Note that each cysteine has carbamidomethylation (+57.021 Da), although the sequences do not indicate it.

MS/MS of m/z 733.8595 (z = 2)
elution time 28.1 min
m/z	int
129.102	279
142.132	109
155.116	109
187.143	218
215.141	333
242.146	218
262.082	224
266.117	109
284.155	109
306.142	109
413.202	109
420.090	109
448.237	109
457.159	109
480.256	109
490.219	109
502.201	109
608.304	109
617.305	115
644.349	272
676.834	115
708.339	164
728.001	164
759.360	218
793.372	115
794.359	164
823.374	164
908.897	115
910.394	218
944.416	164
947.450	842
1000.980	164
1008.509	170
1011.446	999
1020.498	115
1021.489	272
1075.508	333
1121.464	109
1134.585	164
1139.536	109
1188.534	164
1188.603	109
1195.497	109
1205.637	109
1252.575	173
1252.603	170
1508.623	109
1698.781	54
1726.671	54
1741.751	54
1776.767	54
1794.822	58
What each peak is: 187.143 a2, 215.141 b2, 644.349 b6, 708.339 y6, 823.374 y7, 910.394 y8, 947.450 y9-CH4SO, 1011.446 y9, 1075.508 y10-CH4SO, 1252.575 y11
Leading candidate: TIIQTSDSGLEM[Oxidation]R, 0.90
Modifications: oxidation on M12
Precursor error: -2.6 ppm
Explained intensity: 41%
Cleavages seen: 5 of 12
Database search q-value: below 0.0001
Observed mass: 1465.704 Da
Residues the ladder does not order: T1-I2, I3-Q4, S8-R13

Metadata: Taxon: Cyprinus carpio. Sample conditions: material: skin mucus; treatment: Ichthyophthirius multifiliis exposure by cohabitation; time: 1 day post-exposure; group: exposed 1 day. The peptides result from digestion with trypsin. Acquisition instrument: TripleTOF 5600.